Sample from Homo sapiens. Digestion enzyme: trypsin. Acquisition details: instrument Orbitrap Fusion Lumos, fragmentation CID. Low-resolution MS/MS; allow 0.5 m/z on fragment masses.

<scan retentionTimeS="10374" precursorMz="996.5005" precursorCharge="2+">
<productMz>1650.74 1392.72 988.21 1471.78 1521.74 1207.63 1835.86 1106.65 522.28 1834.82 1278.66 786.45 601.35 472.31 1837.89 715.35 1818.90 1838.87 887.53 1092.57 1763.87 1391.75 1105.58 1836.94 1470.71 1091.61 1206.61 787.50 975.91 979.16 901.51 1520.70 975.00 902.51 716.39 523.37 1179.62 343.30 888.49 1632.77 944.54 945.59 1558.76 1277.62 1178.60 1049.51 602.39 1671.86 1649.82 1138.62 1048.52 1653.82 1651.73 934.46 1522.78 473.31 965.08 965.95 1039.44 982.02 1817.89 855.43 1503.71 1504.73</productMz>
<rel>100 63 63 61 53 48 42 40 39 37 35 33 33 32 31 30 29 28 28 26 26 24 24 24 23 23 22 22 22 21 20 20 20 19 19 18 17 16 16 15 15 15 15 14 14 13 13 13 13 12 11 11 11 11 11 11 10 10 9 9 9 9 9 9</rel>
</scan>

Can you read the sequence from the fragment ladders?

Precursor: m/z 996.5005; charge: 2+; neutral mass: 1990.986 Da.

y ladder from the C-terminus, baseline water + proton = 19.018:
y 522.28: +503.26 = a stretch that the mass alone does not identify
y 901.51: +379.23 = a stretch that the mass alone does not identify
y 1048.52: +147.01 = F
y 1105.58: +57.06 = G
y 1206.61: +101.03 = T
y 1277.62: +71.01 = A
y 1391.75: +114.13 = N
y 1520.70: +128.95 = E
y 1649.82: +129.12 = E
Step from the final y ion to the whole peptide (MH+): 342.17 = L/I with the terminal +229.16

b ladder (N-terminus first), start = proton (1.007):
b1 343.30: +342.29 = L/I with the terminal +229.16
b2 472.31: +129.01 = E
b3 601.35: +129.04 = E
b4 715.35: +114.00 = N
b5 786.45: +71.10 = A
b6 887.53: +101.08 = T
b7 944.54: +57.01 = G
b8 1091.61: +147.07 = F
b9 1178.60: +86.99 = S
b11 1470.71: +292.11 = a gap consistent with E + Y
b 1817.89: +347.18 = a stretch that the mass alone does not identify
Step from the final b ion to the whole peptide (MH+ - H2O): 156.09 = R

Result: (tmt)-LEENATGFS[292.11 Da][347.18 Da]R, incomplete where a mass is shown. Read L as L or I.

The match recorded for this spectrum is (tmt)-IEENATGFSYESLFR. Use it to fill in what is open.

292.11: YE, 292.106 by calculation
347.18: SLF, 347.185 by calculation
Its calculated mass is 1990.984 Da, and the precursor gives 1990.986.

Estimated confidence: 0.99
Assigned peaks: [(343.30, "b(1)"), (472.31, "b(2)"), (473.31, "b(2) isotope"), (522.28, "y(4)"), (523.37, "y(4) isotope"), (601.35, "b(3)"), (602.39, "b(3) isotope"), (715.35, "b(4)"), (786.45, "b(5)"), (787.50, "b(5) isotope"), (887.53, "b(6)"), (888.49, "b(6) isotope"), (901.51, "y(7)"), (944.54, "b(7)"), (1048.52, "y(8)"), (1091.61, "b(8)"), (1105.58, "y(9)"), (1178.60, "b(9)"), (1206.61, "y(10)"), (1277.62, "y(11)"), (1391.75, "y(12)"), (1470.71, "b(11)"), (1503.71, "y(13)-NH3"), (1504.73, "y(13)-NH3 isotope"), (1520.70, "y(13)"), (1632.77, "y(14)-NH3"), (1649.82, "y(14)"), (1653.82, "b(13)-NH3"), (1817.89, "b(14)")]